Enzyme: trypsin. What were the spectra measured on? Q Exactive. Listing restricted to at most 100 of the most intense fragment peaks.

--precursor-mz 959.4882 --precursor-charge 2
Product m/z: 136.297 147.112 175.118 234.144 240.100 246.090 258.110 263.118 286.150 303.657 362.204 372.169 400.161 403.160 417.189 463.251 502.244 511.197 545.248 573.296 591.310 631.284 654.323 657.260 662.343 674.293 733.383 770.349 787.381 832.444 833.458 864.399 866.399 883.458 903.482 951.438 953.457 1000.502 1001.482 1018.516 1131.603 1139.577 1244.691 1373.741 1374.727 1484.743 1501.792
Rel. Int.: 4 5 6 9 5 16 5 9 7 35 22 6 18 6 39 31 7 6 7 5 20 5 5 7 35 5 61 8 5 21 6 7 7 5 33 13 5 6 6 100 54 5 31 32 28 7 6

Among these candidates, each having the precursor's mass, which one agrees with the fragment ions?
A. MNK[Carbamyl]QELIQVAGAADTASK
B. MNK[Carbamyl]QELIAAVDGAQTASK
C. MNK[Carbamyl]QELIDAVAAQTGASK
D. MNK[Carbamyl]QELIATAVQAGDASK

Answer: C
Number of matched b and y ions: 12 for A, 13 for B, 19 for C and 12 for D.

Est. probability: 90%
Labelled peaks:
* 147.112 = y1
* 234.144 = y2
* 240.100 = QE-H2O internal
* 246.090 = b2
* 258.110 = QE internal
* 286.150 = NK[Carbamyl] internal
* 362.204 = y4
* 400.161 = b3-NH3
* 417.189 = b3
* 463.251 = y5
* 545.248 = b4
* 573.296 = y6-H2O
* 591.310 = y6
* 657.260 = b5-NH3
* 662.343 = y7
* 674.293 = b5
* 733.383 = y8
* 770.349 = b6-NH3
* 787.381 = b6
* 832.444 = y9
* 903.482 = y10
* 1000.502 = y11-H2O
* 1001.482 = y11-NH3
* 1018.516 = y11
* 1131.603 = y12
* 1244.691 = y13
* 1373.741 = y14
* 1484.743 = y15-NH3
* 1501.792 = y15